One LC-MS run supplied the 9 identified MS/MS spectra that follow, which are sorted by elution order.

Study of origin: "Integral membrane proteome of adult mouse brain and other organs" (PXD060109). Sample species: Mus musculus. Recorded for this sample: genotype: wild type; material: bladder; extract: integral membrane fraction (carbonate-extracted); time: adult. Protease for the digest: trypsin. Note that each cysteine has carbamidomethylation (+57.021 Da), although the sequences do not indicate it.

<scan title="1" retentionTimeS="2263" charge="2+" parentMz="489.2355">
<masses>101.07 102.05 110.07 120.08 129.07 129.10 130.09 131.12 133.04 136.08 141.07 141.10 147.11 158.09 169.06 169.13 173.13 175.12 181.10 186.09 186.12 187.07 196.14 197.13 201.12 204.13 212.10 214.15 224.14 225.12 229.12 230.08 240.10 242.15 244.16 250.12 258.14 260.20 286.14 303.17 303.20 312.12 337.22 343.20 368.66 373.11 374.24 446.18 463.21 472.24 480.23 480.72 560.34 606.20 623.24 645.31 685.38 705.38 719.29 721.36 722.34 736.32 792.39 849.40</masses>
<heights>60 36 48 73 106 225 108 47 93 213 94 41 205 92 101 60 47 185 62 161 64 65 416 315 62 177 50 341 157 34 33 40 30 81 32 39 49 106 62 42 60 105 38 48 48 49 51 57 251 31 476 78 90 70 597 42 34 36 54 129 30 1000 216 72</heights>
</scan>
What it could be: {"QILCCQR": "99%"}
Precursor mass error: -1.8 ppm
Bonds covered: 5 of 6
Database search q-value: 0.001
Neutral mass: 976.456 Da
Residues whose order the peaks leave open: C5-Q6
Peaks accounted for: [(175.12, "y1"), (463.21, "y3"), (623.24, "y4"), (312.12, "y4++"), (736.32, "y5"), (368.66, "y5++"), (849.40, "y6"), (242.15, "b2"), (158.09, "y1-NH3"), (446.18, "y3-NH3"), (606.20, "y4-NH3"), (719.29, "y5-NH3"), (224.14, "b2-H2O"), (225.12, "b2-NH3"), (337.22, "b3-H2O"), (101.07, "a1"), (214.15, "a2"), (480.23, "precursor-H2O++"), (480.72, "precursor-NH3++"), (133.04, "imm C(cam)")]

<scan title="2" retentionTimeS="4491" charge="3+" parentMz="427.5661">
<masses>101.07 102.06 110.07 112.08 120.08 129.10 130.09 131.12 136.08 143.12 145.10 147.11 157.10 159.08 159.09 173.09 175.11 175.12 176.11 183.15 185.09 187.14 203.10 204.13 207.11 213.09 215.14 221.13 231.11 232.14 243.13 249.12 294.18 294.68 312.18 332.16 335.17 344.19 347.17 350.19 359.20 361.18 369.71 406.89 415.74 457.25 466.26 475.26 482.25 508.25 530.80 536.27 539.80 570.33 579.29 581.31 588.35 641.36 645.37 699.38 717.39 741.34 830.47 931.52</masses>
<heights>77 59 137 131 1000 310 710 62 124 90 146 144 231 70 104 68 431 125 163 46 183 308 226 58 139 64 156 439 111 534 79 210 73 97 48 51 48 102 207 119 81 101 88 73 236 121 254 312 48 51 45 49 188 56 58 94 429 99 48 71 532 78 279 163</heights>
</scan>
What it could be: {"TTFTIEIKDGR": "99%"}
Precursor mass error: -0.6 ppm
Bonds covered: 9 of 10
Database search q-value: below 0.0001
Neutral mass: 1279.676 Da
Residues whose order the peaks leave open: none
Peaks accounted for: [(175.12, "y1"), (232.14, "y2"), (347.17, "y3"), (475.26, "y4"), (588.35, "y5"), (294.68, "y5++"), (717.39, "y6"), (359.20, "y6++"), (830.47, "y7"), (415.74, "y7++"), (931.52, "y8"), (466.26, "y8++"), (539.80, "y9++"), (203.10, "b2"), (457.25, "y4-H2O"), (699.38, "y6-H2O"), (350.19, "y6-H2O++"), (581.31, "y10-H2O++"), (185.09, "b2-H2O"), (332.16, "b3-H2O"), (175.11, "a2"), (187.14, "TI-CO internal"), (215.14, "TI internal"), (221.13, "TF-CO internal"), (231.11, "TF-H2O internal"), (243.13, "IE internal"), (249.12, "TF internal"), (102.06, "imm E"), (120.08, "imm F")]

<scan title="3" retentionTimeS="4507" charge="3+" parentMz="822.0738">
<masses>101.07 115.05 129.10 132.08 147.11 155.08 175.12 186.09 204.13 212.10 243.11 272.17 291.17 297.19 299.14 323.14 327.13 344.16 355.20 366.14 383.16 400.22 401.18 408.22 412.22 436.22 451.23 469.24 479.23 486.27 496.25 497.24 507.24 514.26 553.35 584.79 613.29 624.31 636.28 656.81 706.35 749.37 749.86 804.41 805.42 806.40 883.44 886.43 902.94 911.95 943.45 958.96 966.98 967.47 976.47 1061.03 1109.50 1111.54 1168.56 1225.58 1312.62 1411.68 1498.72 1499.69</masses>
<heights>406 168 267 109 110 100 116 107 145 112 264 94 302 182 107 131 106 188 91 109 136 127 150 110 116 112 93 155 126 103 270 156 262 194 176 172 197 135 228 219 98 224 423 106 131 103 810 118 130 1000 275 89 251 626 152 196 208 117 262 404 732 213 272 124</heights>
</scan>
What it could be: {"GGQTGLQGPGLSVSGPQGHLESESGK": "99%"}
Precursor mass error: +0.2 ppm
Bonds covered: 21 of 25
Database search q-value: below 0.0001
Neutral mass: 2463.200 Da
Residues whose order the peaks leave open: P9-G10, P16-Q17, S22-E23
Peaks accounted for: [(147.11, "y1"), (204.13, "y2"), (291.17, "y3"), (507.24, "y5"), (636.28, "y6"), (749.37, "y7"), (886.43, "y8"), (943.45, "y9"), (1168.56, "y11"), (584.79, "y11++"), (1225.58, "y12"), (613.29, "y12++"), (1312.62, "y13"), (656.81, "y13++"), (1411.68, "y14"), (706.35, "y14++"), (1498.72, "y15"), (749.86, "y15++"), (806.40, "y16++"), (883.44, "y18++"), (911.95, "y19++"), (1061.03, "y22++"), (1111.54, "y23++"), (115.05, "b2"), (243.11, "b3"), (344.16, "b4"), (401.18, "b5"), (514.26, "b6"), (129.10, "y1-H2O"), (902.94, "y19-H2O++"), (966.98, "y20-H2O++"), (967.47, "y20-NH3++"), (327.13, "b4-NH3"), (383.16, "b5-H2O"), (496.25, "b6-H2O"), (497.24, "b6-NH3"), (624.31, "b7-H2O"), (486.27, "a6"), (155.08, "GP internal"), (186.09, "GQ internal"), (212.10, "GPG internal"), (355.20, "PGLS internal"), (400.22, "QTGL internal"), (101.07, "imm Q")]

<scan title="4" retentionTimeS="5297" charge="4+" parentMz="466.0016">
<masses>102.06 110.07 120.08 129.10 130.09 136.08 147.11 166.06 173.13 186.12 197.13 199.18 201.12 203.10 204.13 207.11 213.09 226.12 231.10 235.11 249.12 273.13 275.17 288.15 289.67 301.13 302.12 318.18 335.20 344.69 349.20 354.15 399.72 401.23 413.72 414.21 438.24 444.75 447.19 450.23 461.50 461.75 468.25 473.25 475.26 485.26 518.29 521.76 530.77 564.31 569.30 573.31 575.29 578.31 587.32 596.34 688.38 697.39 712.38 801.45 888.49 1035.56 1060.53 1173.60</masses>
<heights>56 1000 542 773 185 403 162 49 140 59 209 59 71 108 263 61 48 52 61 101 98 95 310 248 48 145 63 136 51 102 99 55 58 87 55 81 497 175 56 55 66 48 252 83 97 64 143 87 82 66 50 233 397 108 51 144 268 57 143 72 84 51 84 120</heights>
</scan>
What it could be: {"[Gln->pyro-Glu]-QLKDKTEFSIIHYAGK": "99%"}
Precursor mass error: -0.5 ppm
Bonds covered: 12 of 15
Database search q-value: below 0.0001
Neutral mass: 1859.977 Da
Residues whose order the peaks leave open: Q1-D4
Peaks accounted for: [(147.11, "y1"), (204.13, "y2"), (275.17, "y3"), (438.24, "y4"), (575.29, "y5"), (288.15, "y5++"), (688.38, "y6"), (344.69, "y6++"), (801.45, "y7"), (401.23, "y7++"), (888.49, "y8"), (444.75, "y8++"), (1035.56, "y9"), (518.29, "y9++"), (468.25, "b4"), (596.34, "b5"), (697.39, "b6"), (349.20, "b6++"), (413.72, "b7++"), (1060.53, "b9"), (530.77, "b9++"), (1173.60, "b10"), (587.32, "b10++"), (712.38, "b12++"), (475.26, "b12+++"), (129.10, "y1-H2O"), (130.09, "y1-NH3"), (186.12, "y2-H2O"), (207.11, "b2-H2O"), (450.23, "b4-H2O"), (289.67, "b5-H2O++"), (521.76, "b9-H2O++"), (578.31, "b10-H2O++"), (197.13, "a2"), (461.50, "precursor-H2O++++"), (461.75, "precursor-NH3++++"), (173.13, "SI-CO internal"), (201.12, "SI internal"), (203.10, "TE-CO internal"), (213.09, "TE-H2O internal"), (231.10, "TE internal"), (235.11, "FS internal"), (273.13, "HY-CO internal"), (301.13, "HY internal"), (414.21, "IHY internal"), (102.06, "imm E"), (110.07, "imm H"), (120.08, "imm F"), (136.08, "imm Y")]

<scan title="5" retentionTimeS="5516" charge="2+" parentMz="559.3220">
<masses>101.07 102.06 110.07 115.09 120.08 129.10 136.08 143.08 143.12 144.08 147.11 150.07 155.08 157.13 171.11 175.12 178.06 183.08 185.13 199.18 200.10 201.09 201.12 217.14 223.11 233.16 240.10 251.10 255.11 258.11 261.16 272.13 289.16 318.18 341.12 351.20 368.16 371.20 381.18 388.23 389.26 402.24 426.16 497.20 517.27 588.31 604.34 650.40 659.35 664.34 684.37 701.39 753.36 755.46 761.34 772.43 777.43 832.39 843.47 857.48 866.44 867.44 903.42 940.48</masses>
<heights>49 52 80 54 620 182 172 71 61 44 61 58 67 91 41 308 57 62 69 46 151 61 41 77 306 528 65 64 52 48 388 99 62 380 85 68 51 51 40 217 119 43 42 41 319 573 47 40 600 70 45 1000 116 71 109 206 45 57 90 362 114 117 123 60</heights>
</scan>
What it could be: {"FLGVPTTNLR": "99%"}
Precursor mass error: +0.3 ppm
Bonds covered: 6 of 9
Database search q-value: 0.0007
Neutral mass: 1116.629 Da
Residues whose order the peaks leave open: F1-L2, N8-L9
Peaks accounted for: [(175.12, "y1"), (402.24, "y3"), (604.34, "y5"), (701.39, "y6"), (351.20, "y6++"), (857.48, "y8"), (261.16, "b2"), (318.18, "b3"), (684.37, "y6-NH3"), (233.16, "a2"), (120.08, "imm F")]

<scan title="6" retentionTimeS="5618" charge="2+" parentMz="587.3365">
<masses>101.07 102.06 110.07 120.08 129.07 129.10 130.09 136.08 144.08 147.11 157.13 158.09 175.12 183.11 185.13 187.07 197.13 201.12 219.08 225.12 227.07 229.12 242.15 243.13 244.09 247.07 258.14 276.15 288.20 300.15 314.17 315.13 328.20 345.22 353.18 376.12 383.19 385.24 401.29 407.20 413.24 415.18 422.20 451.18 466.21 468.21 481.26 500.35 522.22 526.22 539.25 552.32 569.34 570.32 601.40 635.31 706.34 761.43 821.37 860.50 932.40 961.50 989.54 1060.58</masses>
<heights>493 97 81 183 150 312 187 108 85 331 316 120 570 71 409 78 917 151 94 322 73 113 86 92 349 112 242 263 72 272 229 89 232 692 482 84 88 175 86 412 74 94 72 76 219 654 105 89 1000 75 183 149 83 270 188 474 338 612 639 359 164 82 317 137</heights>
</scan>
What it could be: {"LAEVCTVLLR": "99%"}
Precursor mass error: -0.2 ppm
Bonds covered: 9 of 9
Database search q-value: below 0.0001
Neutral mass: 1172.658 Da
Residues whose order the peaks leave open: none
Peaks accounted for: [(175.12, "y1"), (288.20, "y2"), (401.29, "y3"), (500.35, "y4"), (601.40, "y5"), (761.43, "y6"), (860.50, "y7"), (989.54, "y8"), (1060.58, "y9"), (185.13, "b2"), (314.17, "b3"), (413.24, "b4"), (158.09, "y1-NH3"), (157.13, "a2"), (385.24, "a4"), (300.15, "AEV internal"), (102.06, "imm E")]

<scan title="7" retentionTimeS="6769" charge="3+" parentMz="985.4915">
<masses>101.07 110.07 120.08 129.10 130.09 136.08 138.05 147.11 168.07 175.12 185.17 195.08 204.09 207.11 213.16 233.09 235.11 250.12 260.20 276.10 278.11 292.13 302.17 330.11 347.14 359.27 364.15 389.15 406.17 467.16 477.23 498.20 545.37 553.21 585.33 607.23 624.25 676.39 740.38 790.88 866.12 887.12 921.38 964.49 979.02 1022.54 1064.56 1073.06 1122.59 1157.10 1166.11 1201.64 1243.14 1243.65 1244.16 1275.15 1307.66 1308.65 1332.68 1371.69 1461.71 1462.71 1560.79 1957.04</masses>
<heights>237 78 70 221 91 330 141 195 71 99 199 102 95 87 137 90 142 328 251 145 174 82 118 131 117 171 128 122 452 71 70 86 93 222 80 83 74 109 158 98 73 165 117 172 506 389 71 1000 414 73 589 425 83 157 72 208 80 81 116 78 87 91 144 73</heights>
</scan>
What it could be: {"NYQM[Oxidation]ASVTSPSLVVECGGERVESVVIK": "99%"}
Precursor mass error: +0.1 ppm
Bonds covered: 15 of 26
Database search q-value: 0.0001
Neutral mass: 2953.453 Da
Residues whose order the peaks leave open: N1-Y2, P10-V13, C16-E22, S23-V24
Peaks accounted for: [(147.11, "y1"), (260.20, "y2"), (359.27, "y3"), (545.37, "y5"), (1332.68, "y12"), (1461.71, "y13"), (1560.79, "y14"), (1957.04, "y18"), (979.02, "y18++"), (1022.54, "y19++"), (1073.06, "y20++"), (1122.59, "y21++"), (1166.11, "y22++"), (1201.64, "y23++"), (1275.15, "y24++"), (278.11, "b2"), (406.17, "b3"), (553.21, "b4"), (624.25, "b5"), (129.10, "y1-H2O"), (130.09, "y1-NH3"), (1064.56, "y20-NH3++"), (1157.10, "y22-H2O++"), (1243.14, "y24-CH4SO++"), (389.15, "b3-NH3"), (607.23, "b5-NH3"), (250.12, "a2"), (185.17, "LV-CO internal"), (213.16, "LV internal"), (276.10, "QM[Oxidation] internal"), (292.13, "YQ internal"), (347.14, "QM[Oxidation]A internal"), (101.07, "imm Q"), (136.08, "imm Y"), (1243.65, "y24-CH4SO++ isotope"), (1462.71, "y13 isotope")]

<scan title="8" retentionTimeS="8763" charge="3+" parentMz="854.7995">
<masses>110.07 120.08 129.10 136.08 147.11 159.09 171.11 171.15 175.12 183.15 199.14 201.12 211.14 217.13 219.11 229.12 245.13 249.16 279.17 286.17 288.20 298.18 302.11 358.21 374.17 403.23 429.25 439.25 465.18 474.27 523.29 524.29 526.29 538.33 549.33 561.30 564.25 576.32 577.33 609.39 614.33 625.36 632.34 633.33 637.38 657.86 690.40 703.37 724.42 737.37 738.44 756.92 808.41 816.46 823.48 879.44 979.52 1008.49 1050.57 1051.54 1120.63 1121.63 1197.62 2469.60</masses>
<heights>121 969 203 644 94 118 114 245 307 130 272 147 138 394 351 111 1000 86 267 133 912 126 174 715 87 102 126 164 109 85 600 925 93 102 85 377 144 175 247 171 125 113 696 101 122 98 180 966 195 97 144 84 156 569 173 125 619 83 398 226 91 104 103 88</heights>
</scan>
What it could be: {"VVSPIIDVISLDNFAYLAASADLR": "99%"}
Precursor mass error: +1.0 ppm
Bonds covered: 16 of 23
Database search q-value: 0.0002
Neutral mass: 2561.377 Da
Residues whose order the peaks leave open: P4-I6, I9-N13
Peaks accounted for: [(175.12, "y1"), (288.20, "y2"), (403.23, "y3"), (474.27, "y4"), (561.30, "y5"), (632.34, "y6"), (703.37, "y7"), (816.46, "y8"), (979.52, "y9"), (1050.57, "y10"), (1197.62, "y11"), (199.14, "b2"), (286.17, "b3"), (609.39, "b6"), (724.42, "b7"), (823.48, "b8"), (614.33, "y6-H2O"), (171.15, "a2"), (183.15, "PI-CO internal"), (201.12, "IS internal"), (211.14, "PI internal"), (219.11, "FA internal"), (229.12, "ID internal"), (298.18, "SPI internal"), (439.25, "PIID internal"), (538.33, "PIIDV internal"), (120.08, "imm F"), (136.08, "imm Y")]

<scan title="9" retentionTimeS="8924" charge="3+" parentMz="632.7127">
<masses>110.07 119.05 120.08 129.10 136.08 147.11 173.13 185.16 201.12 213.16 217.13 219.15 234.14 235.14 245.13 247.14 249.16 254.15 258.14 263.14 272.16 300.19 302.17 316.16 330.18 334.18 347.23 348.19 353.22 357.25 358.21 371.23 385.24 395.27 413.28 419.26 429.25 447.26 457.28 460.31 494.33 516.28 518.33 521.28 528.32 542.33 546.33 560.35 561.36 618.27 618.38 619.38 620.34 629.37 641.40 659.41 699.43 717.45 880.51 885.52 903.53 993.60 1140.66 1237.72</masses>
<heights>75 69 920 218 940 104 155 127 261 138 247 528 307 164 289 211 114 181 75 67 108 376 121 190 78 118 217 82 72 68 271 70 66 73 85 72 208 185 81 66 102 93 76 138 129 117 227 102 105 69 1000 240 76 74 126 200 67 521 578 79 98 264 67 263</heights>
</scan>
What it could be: {"VFSIVIPFLYVGTLISK": "99%"}
Precursor mass error: -0.5 ppm
Bonds covered: 15 of 16
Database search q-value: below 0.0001
Neutral mass: 1895.116 Da
Residues whose order the peaks leave open: V1-F2
Peaks accounted for: [(147.11, "y1"), (234.14, "y2"), (347.23, "y3"), (460.31, "y4"), (561.36, "y5"), (618.38, "y6"), (717.45, "y7"), (880.51, "y8"), (993.60, "y9"), (1140.66, "y10"), (1237.72, "y11"), (247.14, "b2"), (334.18, "b3"), (447.26, "b4"), (546.33, "b5"), (659.41, "b6"), (903.53, "b8"), (129.10, "y1-H2O"), (699.43, "y7-H2O"), (316.16, "b3-H2O"), (429.25, "b4-H2O"), (528.32, "b5-H2O"), (641.40, "b6-H2O"), (885.52, "b8-H2O"), (219.15, "a2"), (419.26, "a4"), (518.33, "a5"), (173.13, "SI-CO internal"), (185.16, "IV-CO internal"), (201.12, "SI internal"), (213.16, "IV internal"), (217.13, "PF-CO internal"), (235.14, "YV-CO internal"), (245.13, "PF internal"), (254.15, "GTL-H2O internal"), (258.14, "VGT internal"), (263.14, "YV internal"), (272.16, "GTL internal"), (300.19, "SIV internal"), (330.18, "FSI-H2O internal"), (348.19, "FSI internal"), (358.21, "IPF internal"), (371.23, "VGTL internal"), (457.28, "VIPF internal"), (521.28, "PFLY internal"), (620.34, "PFLYV internal"), (120.08, "imm F"), (136.08, "imm Y")]